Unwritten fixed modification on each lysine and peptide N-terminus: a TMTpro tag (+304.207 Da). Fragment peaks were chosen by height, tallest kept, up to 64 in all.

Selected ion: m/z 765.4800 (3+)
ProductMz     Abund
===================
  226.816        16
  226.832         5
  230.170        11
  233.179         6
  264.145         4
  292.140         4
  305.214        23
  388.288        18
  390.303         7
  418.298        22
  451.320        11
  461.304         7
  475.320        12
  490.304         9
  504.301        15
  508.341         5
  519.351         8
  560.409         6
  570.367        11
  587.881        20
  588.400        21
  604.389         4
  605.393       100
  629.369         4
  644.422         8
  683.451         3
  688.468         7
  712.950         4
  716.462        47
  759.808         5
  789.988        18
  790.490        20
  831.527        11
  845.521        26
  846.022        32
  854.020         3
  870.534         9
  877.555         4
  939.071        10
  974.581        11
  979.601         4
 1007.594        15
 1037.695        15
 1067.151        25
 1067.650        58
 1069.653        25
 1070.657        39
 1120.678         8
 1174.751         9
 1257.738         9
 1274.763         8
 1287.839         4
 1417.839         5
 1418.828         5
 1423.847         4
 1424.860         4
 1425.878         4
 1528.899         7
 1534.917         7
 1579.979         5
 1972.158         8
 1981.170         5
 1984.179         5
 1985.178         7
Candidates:
#1 IGIQPGHIHKPGK 0.99
Formula: C87[13C]21H179N23[15N]6O24 | Matched intensity: 63% | Backbone bonds with an ion: 11 of 12 | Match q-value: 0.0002 | Order taken from the database: P5-G6
Assigned peaks:
| m/z | ion |
|---|---|
| 451.320 | y1 |
| 508.341 | y2 |
| 605.393 | y3 |
| 1037.695 | y4 |
| 519.351 | y4^2+ |
| 1174.751 | y5 |
| 587.881 | y5^2+ |
| 1287.839 | y6 |
| 644.422 | y6^2+ |
| 712.950 | y7^2+ |
| 789.988 | y9^2+ |
| 854.020 | y10^2+ |
| 939.071 | y12^2+ |
| 418.298 | b1 |
| 475.320 | b2 |
| 588.400 | b3 |
| 716.462 | b4 |
| 870.534 | b6 |
| 1007.594 | b7 |
| 504.301 | b7^2+ |
| 1120.678 | b8 |
| 1257.738 | b9 |
| 629.369 | b9^2+ |
| 845.521 | b10^2+ |
| 390.303 | a1 |
| 560.409 | a3 |
| 688.468 | a4 |
| 979.601 | a7 |
| 759.808 | prec-NH3^3+ |
| 292.140 | int. PGH |
| 570.367 | int. HK |
| 683.451 | int. IHK |
| 974.581 | int. PGHIHK |
| 305.214 | tag ion |
| 790.490 | y9^2+ isotope |
| 846.022 | b10^2+ isotope |

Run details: Digest: trypsin. Mass spectrometer used: Orbitrap Fusion Lumos.